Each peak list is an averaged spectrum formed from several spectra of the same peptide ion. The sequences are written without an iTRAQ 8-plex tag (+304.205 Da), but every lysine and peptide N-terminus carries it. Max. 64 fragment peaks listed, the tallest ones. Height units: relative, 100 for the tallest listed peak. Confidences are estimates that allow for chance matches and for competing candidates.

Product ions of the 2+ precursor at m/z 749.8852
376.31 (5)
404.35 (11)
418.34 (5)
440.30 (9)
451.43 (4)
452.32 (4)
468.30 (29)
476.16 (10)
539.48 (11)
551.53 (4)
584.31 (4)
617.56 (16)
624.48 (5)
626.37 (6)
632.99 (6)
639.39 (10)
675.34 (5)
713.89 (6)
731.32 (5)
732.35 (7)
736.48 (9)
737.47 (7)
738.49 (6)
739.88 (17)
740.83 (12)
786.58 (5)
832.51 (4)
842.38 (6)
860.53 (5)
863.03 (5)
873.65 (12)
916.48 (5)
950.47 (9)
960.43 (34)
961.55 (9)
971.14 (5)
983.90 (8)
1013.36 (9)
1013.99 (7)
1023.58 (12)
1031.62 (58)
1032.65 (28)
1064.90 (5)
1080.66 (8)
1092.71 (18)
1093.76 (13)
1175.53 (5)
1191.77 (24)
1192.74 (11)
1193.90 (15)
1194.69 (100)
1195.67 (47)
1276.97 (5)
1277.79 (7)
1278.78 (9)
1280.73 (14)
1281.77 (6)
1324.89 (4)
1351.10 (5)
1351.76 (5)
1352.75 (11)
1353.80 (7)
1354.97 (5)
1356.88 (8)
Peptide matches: {"YASSFYGPFR": "99%"}
Molecular formula: C65[13C]7H99N16[15N]O18 | Calculated monoisotopic mass: 1497.7559 Da | Backbone bonds with an ion: 8 of 9 | Source protein: Delta-aminolevulinic acid dehydratase 1, chloroplastic (HEMB1, Q9SFH9) | Organism: Arabidopsis thaliana | Order taken from the database: P8-F9
Peak labels:
476.16 → y4+
639.39 → y5+
786.58 → y6+
873.65 → y7+
960.43 → y8+
1031.62 → y9+
468.30 → b1+
539.48 → b2+
626.37 → b3+
860.53 → b5+
1023.58 → b6+
1080.66 → b7+
1324.89 → b9+
842.38 → b5-H2O+
440.30 → a1+
832.51 → a5+
961.55 → y8+ M+1
1032.65 → y9+ M+1

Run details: Organism of origin: Arabidopsis thaliana. For these spectra the fragmentation method was CID. Fragment tolerance: 0.5 m/z.